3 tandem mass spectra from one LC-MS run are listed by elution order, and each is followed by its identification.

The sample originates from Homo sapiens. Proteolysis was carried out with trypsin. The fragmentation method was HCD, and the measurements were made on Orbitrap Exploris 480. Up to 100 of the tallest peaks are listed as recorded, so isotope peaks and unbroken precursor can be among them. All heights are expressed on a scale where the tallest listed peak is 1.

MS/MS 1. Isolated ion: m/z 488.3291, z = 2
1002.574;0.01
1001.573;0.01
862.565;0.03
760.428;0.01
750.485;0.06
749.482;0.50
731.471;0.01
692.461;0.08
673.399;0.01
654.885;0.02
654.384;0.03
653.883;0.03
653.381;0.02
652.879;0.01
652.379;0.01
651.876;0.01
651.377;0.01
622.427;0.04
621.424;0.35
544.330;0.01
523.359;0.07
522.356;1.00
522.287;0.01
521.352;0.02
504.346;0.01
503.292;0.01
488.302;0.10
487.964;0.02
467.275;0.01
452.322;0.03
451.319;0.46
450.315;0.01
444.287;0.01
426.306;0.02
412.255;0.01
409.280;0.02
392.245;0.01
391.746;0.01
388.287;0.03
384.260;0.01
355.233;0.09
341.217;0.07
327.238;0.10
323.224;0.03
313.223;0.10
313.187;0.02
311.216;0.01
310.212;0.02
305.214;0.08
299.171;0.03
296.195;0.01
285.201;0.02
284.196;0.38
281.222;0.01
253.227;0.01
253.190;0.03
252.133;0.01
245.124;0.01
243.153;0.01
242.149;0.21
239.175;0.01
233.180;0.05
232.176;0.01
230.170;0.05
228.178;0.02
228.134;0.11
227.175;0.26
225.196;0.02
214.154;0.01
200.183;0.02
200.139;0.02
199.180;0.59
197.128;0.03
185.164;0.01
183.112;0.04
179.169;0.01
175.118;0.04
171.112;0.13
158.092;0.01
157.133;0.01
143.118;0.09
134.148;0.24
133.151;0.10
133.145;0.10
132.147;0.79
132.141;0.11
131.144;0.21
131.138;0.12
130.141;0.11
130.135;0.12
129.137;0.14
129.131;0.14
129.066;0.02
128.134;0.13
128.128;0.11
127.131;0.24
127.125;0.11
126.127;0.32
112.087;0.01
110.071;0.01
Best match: ILGAVAK[TMTpro] (almost certain, 99%)
Error: -1.3 ppm; Bonds covered: 6 of 6; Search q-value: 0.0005; Order taken from the database: none
What each peak is: {"451.319": "y1", "522.356": "y2", "621.424": "y3", "692.461": "y4", "749.482": "y5", "862.565": "y6", "227.175": "b2", "284.196": "b3", "355.233": "b4", "504.346": "y2-H2O", "199.180": "a2", "327.238": "a4", "129.066": "GA internal", "143.118": "LG-CO internal", "171.112": "LG internal", "228.134": "GAV internal", "242.149": "LGA internal", "299.171": "GAVA internal", "341.217": "LGAV internal", "305.214": "tag ion", "126.127": "reporter", "127.125": "reporter", "127.131": "reporter", "128.128": "reporter", "128.134": "reporter", "129.131": "reporter", "129.137": "reporter", "130.135": "reporter", "130.141": "reporter", "131.138": "reporter", "131.144": "reporter", "132.141": "reporter", "132.147": "reporter", "133.145": "reporter", "133.151": "reporter", "134.148": "reporter", "200.183": "a2 13C", "228.178": "b2 13C", "243.153": "LGA internal 13C", "285.201": "b3 13C", "452.322": "y1 13C", "523.359": "y2 13C", "622.427": "y3 13C", "750.485": "y5 13C"}

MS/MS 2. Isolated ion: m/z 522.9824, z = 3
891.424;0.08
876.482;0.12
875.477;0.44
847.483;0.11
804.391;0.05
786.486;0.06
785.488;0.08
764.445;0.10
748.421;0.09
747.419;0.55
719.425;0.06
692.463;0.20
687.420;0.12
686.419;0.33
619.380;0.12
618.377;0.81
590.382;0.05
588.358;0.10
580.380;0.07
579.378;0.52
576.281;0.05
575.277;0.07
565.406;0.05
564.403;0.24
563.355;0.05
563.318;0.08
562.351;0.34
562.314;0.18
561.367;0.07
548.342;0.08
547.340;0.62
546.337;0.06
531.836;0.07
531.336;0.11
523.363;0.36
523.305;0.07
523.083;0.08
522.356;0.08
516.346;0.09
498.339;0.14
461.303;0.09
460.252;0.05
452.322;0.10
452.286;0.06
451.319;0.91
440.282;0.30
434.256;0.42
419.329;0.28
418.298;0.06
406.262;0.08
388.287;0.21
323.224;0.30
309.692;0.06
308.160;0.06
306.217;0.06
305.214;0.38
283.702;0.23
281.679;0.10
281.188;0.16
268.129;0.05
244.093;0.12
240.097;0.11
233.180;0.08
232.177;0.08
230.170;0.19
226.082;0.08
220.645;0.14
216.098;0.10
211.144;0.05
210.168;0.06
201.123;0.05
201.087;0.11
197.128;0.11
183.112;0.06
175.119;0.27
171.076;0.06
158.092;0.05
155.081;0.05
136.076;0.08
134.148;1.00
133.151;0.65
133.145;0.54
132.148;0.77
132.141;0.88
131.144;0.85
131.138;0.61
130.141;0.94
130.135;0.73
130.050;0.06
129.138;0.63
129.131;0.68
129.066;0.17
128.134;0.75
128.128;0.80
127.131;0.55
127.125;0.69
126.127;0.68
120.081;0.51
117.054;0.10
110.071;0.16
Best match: [TMTpro]-ELAQ[Deamidated]QIQK[TMTpro] (almost certain, 99%)
Error: -1.3 ppm; Bonds covered: 7 of 7; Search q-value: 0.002; Order taken from the database: none
What each peak is: {"451.319": "y1", "579.378": "y2", "692.463": "y3", "434.256": "b1", "547.340": "b2", "618.377": "b3", "747.419": "b4", "875.477": "b5", "561.367": "y2-H2O", "562.351": "y2-NH3", "281.679": "y2-NH3^2", "406.262": "a1", "590.382": "a3", "719.425": "a4", "847.483": "a5", "305.214": "tag ion", "126.127": "reporter", "127.125": "reporter", "127.131": "reporter", "128.128": "reporter", "128.134": "reporter", "129.131": "reporter", "129.138": "reporter", "130.135": "reporter", "130.141": "reporter", "131.138": "reporter", "131.144": "reporter", "132.141": "reporter", "132.148": "reporter", "133.145": "reporter", "133.151": "reporter", "134.148": "reporter", "306.217": "tag ion 13C", "452.322": "y1 13C", "548.342": "b2 13C", "563.355": "y2-NH3 13C", "580.380": "y2 13C", "619.380": "b3 13C", "748.421": "b4 13C", "876.482": "b5 13C"}

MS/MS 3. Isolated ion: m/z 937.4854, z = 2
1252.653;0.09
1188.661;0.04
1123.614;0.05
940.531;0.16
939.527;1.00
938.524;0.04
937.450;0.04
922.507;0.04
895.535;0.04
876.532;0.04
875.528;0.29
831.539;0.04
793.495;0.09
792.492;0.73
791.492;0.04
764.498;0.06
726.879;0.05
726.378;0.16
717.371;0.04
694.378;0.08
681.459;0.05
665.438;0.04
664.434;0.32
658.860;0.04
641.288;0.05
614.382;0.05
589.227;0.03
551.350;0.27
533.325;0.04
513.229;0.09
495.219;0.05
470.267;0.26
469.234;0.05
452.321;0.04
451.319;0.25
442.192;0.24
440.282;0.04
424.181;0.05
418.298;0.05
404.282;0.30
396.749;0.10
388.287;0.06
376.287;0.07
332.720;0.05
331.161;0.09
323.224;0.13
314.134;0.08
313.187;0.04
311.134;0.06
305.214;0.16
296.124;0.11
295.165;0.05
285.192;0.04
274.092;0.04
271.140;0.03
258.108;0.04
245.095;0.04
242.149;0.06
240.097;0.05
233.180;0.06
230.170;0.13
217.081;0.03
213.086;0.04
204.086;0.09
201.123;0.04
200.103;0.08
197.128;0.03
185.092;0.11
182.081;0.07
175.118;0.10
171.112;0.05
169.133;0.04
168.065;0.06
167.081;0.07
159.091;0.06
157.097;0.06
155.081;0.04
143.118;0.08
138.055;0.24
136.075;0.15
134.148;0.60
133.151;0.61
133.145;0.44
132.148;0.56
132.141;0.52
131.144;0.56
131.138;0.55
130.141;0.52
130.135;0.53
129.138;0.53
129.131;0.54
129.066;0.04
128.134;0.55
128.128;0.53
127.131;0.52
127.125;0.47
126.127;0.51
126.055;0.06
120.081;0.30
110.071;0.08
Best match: [TMTpro]-VFLQM[Oxidation]PSEQAAGLY (almost certain, 99%)
Error: -2.9 ppm; Bonds covered: 9 of 13; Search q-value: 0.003; Organism: Homo sapiens; Cleavage: one end was not made by the enzyme; Order taken from the database: P6-S7, Q9-G12
What each peak is: {"182.081": "y1", "295.165": "y2", "404.282": "b1", "551.350": "b2", "664.434": "b3", "792.492": "b4", "939.527": "b5", "1123.614": "b7", "1252.653": "b8", "875.528": "b5-CH4SO", "922.507": "b5-NH3", "1188.661": "b8-CH4SO", "376.287": "a1", "764.498": "a4", "200.103": "AAG internal", "242.149": "AGL internal", "271.140": "QAA internal", "296.124": "PSE-H2O internal", "313.187": "AAGL internal", "314.134": "PSE internal", "442.192": "PSEQ internal", "513.229": "PSEQA internal", "120.081": "immonium F", "136.075": "immonium Y", "305.214": "tag ion", "126.127": "reporter", "127.125": "reporter", "127.131": "reporter", "128.128": "reporter", "128.134": "reporter", "129.131": "reporter", "129.138": "reporter", "130.135": "reporter", "130.141": "reporter", "131.138": "reporter", "131.144": "reporter", "132.141": "reporter", "132.148": "reporter", "133.145": "reporter", "133.151": "reporter", "134.148": "reporter", "665.438": "b3 13C", "793.495": "b4 13C", "876.532": "b5-CH4SO 13C", "940.531": "b5 13C"}